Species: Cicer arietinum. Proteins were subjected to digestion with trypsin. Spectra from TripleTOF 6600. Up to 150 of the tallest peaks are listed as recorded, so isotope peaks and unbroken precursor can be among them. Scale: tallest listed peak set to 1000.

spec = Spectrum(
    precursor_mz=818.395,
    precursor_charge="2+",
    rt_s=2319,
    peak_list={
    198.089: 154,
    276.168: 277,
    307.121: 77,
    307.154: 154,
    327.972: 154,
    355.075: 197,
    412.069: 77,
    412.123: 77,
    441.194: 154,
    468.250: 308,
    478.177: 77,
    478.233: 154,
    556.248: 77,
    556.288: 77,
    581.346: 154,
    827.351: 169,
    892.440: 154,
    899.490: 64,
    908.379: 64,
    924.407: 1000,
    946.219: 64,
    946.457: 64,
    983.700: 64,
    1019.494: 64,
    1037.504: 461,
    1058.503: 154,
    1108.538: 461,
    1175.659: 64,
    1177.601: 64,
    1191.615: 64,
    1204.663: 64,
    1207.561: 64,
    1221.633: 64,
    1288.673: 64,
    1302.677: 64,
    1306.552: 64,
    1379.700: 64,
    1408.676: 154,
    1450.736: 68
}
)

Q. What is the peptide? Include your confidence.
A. MPWLAIPFSDSDTR (0.99)

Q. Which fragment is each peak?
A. y2 (276.168), y4 (478.233), y7 (827.351), y8 (924.407), y9 (1037.504), y10 (1108.538), y11 (1221.633), y9-H2O (1019.494)

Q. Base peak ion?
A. m/z 924.407 is y8: the last 8 residues (PFSDSDTR), charge 1+.

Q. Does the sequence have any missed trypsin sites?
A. None present.